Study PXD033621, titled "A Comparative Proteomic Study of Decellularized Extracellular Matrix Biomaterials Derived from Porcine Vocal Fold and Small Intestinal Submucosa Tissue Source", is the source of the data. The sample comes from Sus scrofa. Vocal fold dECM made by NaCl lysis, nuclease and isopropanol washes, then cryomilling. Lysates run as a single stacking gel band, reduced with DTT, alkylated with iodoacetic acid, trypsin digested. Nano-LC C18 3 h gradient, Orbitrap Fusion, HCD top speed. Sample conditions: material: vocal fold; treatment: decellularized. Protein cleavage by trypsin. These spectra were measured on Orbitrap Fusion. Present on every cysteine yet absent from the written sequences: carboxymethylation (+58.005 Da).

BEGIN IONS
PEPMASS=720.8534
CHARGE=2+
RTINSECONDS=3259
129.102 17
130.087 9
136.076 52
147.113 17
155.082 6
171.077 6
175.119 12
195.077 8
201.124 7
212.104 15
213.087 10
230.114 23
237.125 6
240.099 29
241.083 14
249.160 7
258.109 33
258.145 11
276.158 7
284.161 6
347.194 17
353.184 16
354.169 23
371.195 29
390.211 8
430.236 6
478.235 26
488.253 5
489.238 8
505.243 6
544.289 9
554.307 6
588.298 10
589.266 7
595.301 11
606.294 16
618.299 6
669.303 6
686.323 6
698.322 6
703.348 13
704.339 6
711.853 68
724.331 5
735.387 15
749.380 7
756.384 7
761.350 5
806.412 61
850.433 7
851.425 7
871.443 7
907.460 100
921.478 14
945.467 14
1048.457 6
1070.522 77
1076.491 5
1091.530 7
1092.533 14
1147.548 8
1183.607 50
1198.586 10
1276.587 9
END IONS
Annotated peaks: y1+ at 147.113, y2+ at 276.158, y3+ at 347.194, y4+ at 478.235, y5+ at 606.294, y7+ at 806.412, y8+ at 907.460, y9+ at 1070.522, y10+ at 1183.607, b2+ at 258.109, b3+ at 371.195, y1-H2O+ at 129.102, y1-NH3+ at 130.087, y2-H2O+ at 258.145, y5-NH3+ at 589.266, b2-H2O+ at 240.099, b2-NH3+ at 241.083, b3-H2O+ at 353.184, b3-NH3+ at 354.169, b8-H2O+ at 945.467, b10-H2O+ at 1147.548, b11-H2O+ at 1276.587, a2+ at 230.114, parent-H2O++ at 711.853, int. SL at 201.124, Y immonium at 136.076
Proposed peptide: QELYTSLQMAEK
Confidence: very high
PTMs: none
Monoisotopic mass: 1439.6966 Da
Error: -3.0 ppm
Bond coverage: 9 of 11
Precursor neutral mass: 1439.692 Da
Order not shown by the fragments: Q1-E2, S6-L7